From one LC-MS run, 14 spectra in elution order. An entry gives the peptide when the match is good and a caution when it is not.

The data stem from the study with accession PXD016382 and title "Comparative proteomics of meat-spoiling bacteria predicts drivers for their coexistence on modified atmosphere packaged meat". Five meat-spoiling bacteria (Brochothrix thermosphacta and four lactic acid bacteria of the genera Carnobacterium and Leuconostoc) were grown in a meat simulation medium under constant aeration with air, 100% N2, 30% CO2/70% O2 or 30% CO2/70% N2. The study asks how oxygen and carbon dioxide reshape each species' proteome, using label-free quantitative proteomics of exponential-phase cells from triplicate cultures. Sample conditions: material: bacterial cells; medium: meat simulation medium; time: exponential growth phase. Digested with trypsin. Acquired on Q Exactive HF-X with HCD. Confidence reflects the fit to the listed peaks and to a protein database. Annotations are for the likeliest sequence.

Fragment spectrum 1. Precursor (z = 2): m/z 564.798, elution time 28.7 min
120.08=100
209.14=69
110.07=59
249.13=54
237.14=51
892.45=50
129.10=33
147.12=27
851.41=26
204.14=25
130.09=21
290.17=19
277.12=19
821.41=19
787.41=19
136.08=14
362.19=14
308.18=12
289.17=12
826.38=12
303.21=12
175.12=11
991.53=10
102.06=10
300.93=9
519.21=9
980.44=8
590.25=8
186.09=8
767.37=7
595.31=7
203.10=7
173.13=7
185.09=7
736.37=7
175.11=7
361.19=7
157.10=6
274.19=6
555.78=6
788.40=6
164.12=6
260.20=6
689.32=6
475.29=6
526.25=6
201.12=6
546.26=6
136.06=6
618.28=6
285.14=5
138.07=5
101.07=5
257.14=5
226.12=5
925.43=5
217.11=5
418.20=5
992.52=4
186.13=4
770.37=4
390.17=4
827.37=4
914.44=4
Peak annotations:
147.12 y1
204.14 y2
303.21 y3
595.31 y5
821.41 y7
892.45 y8
991.53 y9
237.14 b2
308.18 b3
826.38 b7
129.10 y1-H2O
130.09 y1-NH3
186.13 y2-H2O
290.17 b3-H2O
209.14 a2
157.10 int. VG
390.17 int. PEY
519.21 int. PEYE
102.06 imm(E)
110.07 imm(H)
136.08 imm(Y)
Leading candidate: HVAPEYEVGK
Posterior probability: 99%
Elemental formula: C51H77N13O16
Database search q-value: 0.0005
Residues whose order the peaks leave open: P4-E5, Y6-E7

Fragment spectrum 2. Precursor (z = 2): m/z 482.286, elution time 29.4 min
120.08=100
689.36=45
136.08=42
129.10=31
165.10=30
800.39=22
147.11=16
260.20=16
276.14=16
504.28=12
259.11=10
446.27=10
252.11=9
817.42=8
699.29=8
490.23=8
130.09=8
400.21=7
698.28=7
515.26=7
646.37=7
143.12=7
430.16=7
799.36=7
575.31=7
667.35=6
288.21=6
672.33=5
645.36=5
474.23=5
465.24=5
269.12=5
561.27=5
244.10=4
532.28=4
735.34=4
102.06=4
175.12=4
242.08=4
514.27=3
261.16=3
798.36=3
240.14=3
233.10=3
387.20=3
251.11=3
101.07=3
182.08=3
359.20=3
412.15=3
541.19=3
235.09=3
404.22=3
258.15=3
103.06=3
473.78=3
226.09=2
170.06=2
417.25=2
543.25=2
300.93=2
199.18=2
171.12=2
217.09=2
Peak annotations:
182.08 y1
269.12 y2
465.24 y4
258.15 b2
251.11 y2-H2O
575.31 y5-H2O
240.14 b2-H2O
136.08 imm(Y)
Leading candidate: KEIKPVSY
Posterior probability: 30%
Alternatives: none of these (70%)

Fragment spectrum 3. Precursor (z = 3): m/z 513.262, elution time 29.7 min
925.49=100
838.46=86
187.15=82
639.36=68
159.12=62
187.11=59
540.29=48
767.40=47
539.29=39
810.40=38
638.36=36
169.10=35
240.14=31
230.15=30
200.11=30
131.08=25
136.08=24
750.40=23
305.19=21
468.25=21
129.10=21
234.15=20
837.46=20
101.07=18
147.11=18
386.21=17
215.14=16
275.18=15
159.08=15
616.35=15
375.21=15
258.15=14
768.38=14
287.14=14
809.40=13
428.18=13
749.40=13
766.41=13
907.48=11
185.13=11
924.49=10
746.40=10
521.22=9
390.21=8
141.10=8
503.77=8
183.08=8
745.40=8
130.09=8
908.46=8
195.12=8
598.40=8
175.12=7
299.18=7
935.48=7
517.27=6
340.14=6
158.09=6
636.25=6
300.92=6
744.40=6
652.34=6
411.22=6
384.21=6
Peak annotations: none made
Leading candidate: no confident match

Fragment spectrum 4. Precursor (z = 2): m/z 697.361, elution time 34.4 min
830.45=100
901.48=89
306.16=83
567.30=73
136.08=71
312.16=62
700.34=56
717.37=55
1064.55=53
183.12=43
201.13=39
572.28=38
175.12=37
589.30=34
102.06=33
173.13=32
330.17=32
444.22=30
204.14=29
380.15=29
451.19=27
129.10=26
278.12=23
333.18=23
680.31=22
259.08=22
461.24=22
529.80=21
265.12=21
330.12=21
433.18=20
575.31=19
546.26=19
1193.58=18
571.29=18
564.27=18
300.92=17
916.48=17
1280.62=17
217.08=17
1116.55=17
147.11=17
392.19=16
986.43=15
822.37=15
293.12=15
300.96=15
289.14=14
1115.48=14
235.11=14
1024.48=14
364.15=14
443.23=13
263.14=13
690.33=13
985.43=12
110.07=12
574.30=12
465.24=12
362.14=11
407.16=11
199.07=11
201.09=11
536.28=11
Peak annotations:
147.11 y1
333.18 y2
461.24 y3
589.30 y4
717.37 y5
830.45 y6
901.48 y7
1064.55 y8
1193.58 y9
1280.62 y10
201.13 b2
330.17 b3
564.27 b5
129.10 y1-H2O
443.23 y3-H2O
444.22 y3-NH3
571.29 y4-H2O
572.28 y4-NH3
700.34 y5-NH3
183.12 b2-H2O
312.16 b3-H2O
546.26 b5-H2O
173.13 a2
536.28 a5
199.07 int. SE-H2O
217.08 int. SE
235.11 int. YA
265.12 int. EY-CO
293.12 int. EY
362.14 int. SEY-H2O
364.15 int. EYA
380.15 int. SEY
451.19 int. SEYA
102.06 imm(E)
136.08 imm(Y)
Leading candidate: LSEYALQQQE(cam)K
Posterior probability: 70%
Alternatives: none of these (30%)

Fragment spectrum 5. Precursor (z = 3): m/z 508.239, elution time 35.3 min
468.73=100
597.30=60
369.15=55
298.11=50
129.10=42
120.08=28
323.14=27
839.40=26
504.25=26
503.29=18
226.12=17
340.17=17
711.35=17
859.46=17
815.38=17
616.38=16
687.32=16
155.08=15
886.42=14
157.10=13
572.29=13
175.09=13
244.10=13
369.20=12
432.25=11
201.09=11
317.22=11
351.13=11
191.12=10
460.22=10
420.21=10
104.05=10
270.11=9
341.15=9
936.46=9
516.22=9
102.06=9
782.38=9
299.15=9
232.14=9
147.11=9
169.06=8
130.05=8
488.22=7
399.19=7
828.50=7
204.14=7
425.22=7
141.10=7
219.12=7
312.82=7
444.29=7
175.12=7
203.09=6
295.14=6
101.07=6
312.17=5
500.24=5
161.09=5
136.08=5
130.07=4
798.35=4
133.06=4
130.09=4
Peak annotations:
175.12 y1
232.14 y2
369.20 y3
500.24 y4
597.30 y5
299.15 y5 2+
711.35 y6
782.38 y7
839.40 y8
420.21 y8 2+
936.46 y9
468.73 y9 2+
504.25 y10 2+
298.11 b3
369.15 b4
516.22 b5
460.22 y9-NH3 2+
169.06 b2-H2O
351.13 b4-H2O
102.06 a1
270.11 a3
341.15 a4
488.22 a5
155.08 int. PG
191.12 int. AF-CO
219.12 int. AF
226.12 int. APG
340.17 int. PGAN
104.05 imm(M)
120.08 imm(F)
Leading candidate: EGE(-h2o)AFAPGANPMHGR
Posterior probability: 50%
Alternatives: E(-h2o)GEAFAPGANPMHGR (35%); none of these (15%)

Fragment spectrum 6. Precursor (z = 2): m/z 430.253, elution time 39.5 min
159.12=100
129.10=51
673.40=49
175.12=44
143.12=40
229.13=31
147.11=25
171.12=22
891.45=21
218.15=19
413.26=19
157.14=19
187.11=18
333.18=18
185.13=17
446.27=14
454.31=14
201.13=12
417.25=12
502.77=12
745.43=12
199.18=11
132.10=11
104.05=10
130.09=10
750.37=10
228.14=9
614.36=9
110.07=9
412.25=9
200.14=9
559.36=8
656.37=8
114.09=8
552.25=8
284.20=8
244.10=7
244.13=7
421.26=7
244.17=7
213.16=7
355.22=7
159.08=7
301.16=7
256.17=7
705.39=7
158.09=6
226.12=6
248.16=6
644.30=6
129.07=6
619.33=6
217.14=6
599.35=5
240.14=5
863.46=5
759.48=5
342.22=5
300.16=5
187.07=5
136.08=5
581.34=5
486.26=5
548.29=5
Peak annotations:
147.11 y1
244.13 y2
486.26 y4
599.35 y5
130.09 y1-NH3
581.34 y5-H2O
Leading candidate: LFLELN(-nh3)K
Posterior probability: 40%
Alternatives: SVNLLGEK (35%); none of these (25%)

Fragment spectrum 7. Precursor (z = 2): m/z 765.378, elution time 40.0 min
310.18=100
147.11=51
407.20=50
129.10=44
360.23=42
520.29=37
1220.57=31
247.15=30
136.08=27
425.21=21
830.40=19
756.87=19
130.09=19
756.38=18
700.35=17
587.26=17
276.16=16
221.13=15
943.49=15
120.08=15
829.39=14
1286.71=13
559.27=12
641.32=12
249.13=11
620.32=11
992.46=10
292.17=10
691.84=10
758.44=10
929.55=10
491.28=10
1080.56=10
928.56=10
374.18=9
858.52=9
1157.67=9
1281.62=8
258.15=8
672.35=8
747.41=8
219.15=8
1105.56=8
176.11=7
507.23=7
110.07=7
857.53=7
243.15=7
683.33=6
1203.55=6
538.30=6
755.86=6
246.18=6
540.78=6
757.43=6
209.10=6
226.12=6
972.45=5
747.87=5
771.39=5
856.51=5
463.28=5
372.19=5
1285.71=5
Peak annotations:
147.11 y1
310.18 y2
425.21 y3
538.30 y4
830.40 y6
943.49 y7
1080.56 y8
540.78 y8 2+
1281.62 y10
641.32 y10 2+
691.84 y11 2+
249.13 b2
587.26 b5
700.35 b6
829.39 b7
992.46 b8
1105.56 b9
1220.57 b10
129.10 y1-H2O
130.09 y1-NH3
292.17 y2-H2O
407.20 y3-H2O
520.29 y4-H2O
683.33 b6-NH3
1203.55 b10-NH3
221.13 a2
559.27 a5
672.35 a6
756.38 precursor-H2O 2+
756.87 precursor-NH3 2+
110.07 imm(H)
120.08 imm(F)
136.08 imm(Y)
Leading candidate: FTSNHIEYIDYK
Posterior probability: 99%
Elemental formula: C71H100N16O22
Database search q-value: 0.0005
Residues whose order the peaks leave open: S3-N4

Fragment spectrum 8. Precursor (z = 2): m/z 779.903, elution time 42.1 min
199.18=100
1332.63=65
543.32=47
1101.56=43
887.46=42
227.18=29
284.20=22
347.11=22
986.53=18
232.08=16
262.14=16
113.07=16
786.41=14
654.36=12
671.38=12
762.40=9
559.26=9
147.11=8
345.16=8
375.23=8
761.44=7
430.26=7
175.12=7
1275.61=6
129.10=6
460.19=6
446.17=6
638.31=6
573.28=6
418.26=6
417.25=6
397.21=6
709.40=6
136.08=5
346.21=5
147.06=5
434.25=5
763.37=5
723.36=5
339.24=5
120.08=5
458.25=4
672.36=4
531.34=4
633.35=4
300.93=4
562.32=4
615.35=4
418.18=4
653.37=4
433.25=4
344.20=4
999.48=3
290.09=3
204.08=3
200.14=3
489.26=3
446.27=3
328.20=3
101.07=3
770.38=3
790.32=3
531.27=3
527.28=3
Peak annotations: none made
Leading candidate: unidentified

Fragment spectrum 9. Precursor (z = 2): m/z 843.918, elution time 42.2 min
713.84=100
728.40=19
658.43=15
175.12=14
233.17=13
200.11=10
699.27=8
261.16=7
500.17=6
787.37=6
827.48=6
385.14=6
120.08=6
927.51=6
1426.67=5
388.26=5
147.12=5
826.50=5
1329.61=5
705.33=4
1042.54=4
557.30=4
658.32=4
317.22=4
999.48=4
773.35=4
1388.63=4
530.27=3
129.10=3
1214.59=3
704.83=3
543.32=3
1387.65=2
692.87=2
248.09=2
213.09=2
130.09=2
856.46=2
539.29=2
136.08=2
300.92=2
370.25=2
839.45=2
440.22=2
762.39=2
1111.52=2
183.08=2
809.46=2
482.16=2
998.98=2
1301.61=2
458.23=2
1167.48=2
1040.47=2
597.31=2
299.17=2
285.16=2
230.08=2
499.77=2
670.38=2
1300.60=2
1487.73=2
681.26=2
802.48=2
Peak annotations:
147.12 y1
317.22 y3
388.26 y4
728.40 y7
856.46 y8
927.51 y9
1042.54 y10
1214.59 y12
1329.61 y13
1426.67 y14
713.84 y14 2+
787.37 y15 2+
261.16 b2
530.27 b5
129.10 y1-H2O
130.09 y1-NH3
370.25 y4-H2O
839.45 y8-NH3
704.83 y14-H2O 2+
705.33 y14-NH3 2+
233.17 a2
200.11 int. AQ
213.09 int. PN(deam)
385.14 int. PN(deam)GD
500.17 int. PN(deam)GDD
120.08 imm(F)
Leading candidate: IFPN(deam)GDDAQPNEAGLK
Posterior probability: 99%
Elemental formula: C73H111N19O27
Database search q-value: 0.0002
Residues whose order the peaks leave open: P10-E12, G14-L15

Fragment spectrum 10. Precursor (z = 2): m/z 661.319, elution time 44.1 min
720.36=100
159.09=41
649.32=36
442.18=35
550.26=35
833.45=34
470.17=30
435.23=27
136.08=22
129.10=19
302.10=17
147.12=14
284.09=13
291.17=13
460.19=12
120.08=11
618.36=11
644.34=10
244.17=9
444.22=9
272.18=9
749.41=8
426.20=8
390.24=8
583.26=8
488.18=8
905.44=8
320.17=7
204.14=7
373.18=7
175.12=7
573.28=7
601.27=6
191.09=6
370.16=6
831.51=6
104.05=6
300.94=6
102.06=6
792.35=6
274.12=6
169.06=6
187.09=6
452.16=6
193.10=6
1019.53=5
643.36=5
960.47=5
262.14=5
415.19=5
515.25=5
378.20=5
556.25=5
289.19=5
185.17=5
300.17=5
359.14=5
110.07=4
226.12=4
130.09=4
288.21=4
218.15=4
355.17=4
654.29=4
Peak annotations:
147.12 y1
204.14 y2
291.17 y3
378.20 y4
435.23 y5
550.26 y6
649.32 y7
720.36 y8
833.45 y9
1019.53 y10
302.10 b3
488.18 b4
601.27 b5
129.10 y1-H2O
130.09 y1-NH3
169.06 b2-H2O
284.09 b3-H2O
470.17 b4-H2O
583.26 b5-H2O
654.29 b6-H2O
102.06 a1
460.19 a4
573.28 a5
272.18 int. WL-CO
300.17 int. WL
359.14 int. GDW
159.09 imm(W)
Leading candidate: EGDWLAVDGSSGK at M+1
Posterior probability: 99%
Elemental formula: C56H85N15O22
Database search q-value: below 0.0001
Residues whose order the peaks leave open: E1-D3

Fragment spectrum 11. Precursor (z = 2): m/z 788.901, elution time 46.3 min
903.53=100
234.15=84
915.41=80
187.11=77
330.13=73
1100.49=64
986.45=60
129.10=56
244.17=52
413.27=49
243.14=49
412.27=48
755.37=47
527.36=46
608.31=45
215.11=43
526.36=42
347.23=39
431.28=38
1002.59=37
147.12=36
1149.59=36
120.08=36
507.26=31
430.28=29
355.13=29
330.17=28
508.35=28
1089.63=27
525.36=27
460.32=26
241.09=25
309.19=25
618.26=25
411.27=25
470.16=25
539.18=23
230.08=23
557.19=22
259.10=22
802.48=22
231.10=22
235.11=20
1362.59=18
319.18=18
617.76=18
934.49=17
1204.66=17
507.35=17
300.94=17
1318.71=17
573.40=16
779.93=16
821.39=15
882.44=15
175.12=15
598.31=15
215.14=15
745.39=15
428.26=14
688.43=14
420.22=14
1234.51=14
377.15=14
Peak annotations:
147.12 y1
234.15 y2
347.23 y3
460.32 y4
573.40 y5
688.43 y6
802.48 y7
903.53 y8
1002.59 y9
1089.63 y10
1204.66 y11
1318.71 y12
259.10 b2
129.10 y1-H2O
241.09 b2-H2O
355.13 b3-H2O
470.16 b4-H2O
557.19 b5-H2O
231.10 a2
Leading candidate: EENDSVTNDLLISK
Posterior probability: 99%
Elemental formula: C65H109N17O28
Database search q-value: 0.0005
Residues whose order the peaks leave open: none

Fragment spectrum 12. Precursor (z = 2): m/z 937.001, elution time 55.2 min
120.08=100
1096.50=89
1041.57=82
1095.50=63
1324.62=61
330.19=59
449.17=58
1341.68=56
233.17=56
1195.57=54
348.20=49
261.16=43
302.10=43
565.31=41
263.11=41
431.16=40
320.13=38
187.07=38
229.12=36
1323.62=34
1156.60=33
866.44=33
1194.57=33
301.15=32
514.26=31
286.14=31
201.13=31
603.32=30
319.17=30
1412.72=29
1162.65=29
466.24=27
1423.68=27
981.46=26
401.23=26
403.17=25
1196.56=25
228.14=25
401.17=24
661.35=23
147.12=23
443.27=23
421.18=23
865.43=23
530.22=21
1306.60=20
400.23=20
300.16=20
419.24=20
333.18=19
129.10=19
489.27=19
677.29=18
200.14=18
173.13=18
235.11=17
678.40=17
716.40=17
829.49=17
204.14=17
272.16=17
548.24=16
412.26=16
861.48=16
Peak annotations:
147.12 y1
333.18 y3
489.27 y5
603.32 y6
716.40 y7
829.49 y8
1041.57 y10
1156.60 y11
1341.68 y13
1412.72 y14
261.16 b2
348.20 b3
129.10 y1-H2O
200.14 y2-H2O
201.13 y2-NH3
330.19 b3-H2O
443.27 b4-H2O
233.17 a2
272.16 int. SIA
286.14 int. VDA
120.08 imm(F)
Leading candidate: FISIAGQDPDLLNGVDAK
Posterior probability: 99%
Elemental formula: C83H133N21O28
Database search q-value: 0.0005
Residues whose order the peaks leave open: F1-I2, G6-Q7, P9-D10, G14-V15, D16-A17

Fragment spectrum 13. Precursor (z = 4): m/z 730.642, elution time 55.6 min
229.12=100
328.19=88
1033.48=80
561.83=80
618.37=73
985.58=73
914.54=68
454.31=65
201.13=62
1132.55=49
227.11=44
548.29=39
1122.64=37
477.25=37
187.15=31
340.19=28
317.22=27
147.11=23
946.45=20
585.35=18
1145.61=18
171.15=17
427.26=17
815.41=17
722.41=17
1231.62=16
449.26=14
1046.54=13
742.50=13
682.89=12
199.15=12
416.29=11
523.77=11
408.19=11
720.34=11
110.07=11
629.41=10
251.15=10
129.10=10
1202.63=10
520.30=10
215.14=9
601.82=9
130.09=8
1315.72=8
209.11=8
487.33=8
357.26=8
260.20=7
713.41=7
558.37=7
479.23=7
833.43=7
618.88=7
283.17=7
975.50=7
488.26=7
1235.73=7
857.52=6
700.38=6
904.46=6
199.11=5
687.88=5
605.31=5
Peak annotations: none made
Leading candidate: no confident match

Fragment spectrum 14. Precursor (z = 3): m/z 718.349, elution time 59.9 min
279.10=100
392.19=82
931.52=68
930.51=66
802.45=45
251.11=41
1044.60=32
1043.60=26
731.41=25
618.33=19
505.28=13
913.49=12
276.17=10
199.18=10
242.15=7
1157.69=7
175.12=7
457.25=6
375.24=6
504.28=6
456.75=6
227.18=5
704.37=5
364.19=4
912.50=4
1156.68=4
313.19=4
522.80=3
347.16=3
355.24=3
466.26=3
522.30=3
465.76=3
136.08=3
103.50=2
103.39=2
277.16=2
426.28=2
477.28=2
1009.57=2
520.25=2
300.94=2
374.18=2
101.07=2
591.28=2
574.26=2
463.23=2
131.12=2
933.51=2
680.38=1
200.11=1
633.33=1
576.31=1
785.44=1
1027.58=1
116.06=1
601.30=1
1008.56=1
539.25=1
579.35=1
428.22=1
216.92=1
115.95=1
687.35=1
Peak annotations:
175.12 y1
576.31 y5
392.19 y7-NH3 2+
Leading candidate: DGAAWKM(ox)AFQTEHSN(deam)AKSR at M+1
Posterior probability: 25%
Alternatives: DGAAWKM(ox)AFQTEHSNAKSR at M+2 (5%); none of these (70%)